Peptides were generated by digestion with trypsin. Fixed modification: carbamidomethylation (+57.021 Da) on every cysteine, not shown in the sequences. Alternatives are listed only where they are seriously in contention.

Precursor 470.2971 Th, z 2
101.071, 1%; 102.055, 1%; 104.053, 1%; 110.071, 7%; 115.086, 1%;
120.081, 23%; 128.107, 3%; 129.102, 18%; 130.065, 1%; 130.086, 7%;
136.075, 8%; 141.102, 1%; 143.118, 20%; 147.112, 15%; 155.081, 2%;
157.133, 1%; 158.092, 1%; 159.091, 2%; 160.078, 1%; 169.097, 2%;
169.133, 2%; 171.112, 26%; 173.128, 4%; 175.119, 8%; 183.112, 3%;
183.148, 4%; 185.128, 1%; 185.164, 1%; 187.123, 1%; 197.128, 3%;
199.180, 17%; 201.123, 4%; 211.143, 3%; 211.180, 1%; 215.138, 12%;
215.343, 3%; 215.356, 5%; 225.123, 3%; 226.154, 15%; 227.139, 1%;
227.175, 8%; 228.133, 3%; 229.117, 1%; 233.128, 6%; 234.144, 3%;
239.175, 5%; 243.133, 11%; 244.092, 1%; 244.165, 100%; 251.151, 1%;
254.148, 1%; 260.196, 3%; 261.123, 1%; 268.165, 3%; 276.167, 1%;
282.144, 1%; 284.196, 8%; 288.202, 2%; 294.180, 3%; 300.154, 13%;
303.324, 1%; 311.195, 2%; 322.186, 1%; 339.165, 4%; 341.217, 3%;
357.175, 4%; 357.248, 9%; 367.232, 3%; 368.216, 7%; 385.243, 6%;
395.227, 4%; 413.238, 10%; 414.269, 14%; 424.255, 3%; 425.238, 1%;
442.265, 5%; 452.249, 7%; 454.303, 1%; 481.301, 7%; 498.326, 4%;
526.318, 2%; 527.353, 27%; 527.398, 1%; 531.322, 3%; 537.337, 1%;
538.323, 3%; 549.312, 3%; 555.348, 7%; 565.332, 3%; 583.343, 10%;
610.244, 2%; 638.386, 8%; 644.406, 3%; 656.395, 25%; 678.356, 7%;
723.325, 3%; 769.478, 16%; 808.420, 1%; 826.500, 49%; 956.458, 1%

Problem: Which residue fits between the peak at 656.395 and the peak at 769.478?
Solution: Taking the difference yields 113.083, in agreement with leucine or isoleucine (L/I), residue mass 113.084.

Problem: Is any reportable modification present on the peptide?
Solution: No modification to report.

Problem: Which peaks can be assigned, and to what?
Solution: 147.112 y1, 244.165 y2, 357.248 y3, 414.269 y4, 527.353 y5, 656.395 y6, 769.478 y7, 385.243 y7++, 826.500 y8, 171.112 b2, 284.196 b3, 413.238 b4, 526.318 b5, 583.343 b6, 129.102 y1-H2O, 130.086 y1-NH3, 226.154 y2-H2O, 227.139 y2-NH3, 638.386 y6-H2O, 395.227 b4-H2O, 565.332 b6-H2O, 143.118 a2, 498.326 a5, 555.348 a6, 183.148 int(LP-CO), 211.143 int(LP), 215.138 int(LE-CO), 225.123 int(LE-H2O), 243.133 int(LE), 268.165 int(GLP), 282.144 int(GLE-H2O), 300.154 int(GLE), 102.055 imm. E

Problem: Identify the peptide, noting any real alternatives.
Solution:
  LGLELGLPK | almost certain

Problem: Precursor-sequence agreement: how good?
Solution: Error -0.4 ppm vs. calculated m/z 470.2973.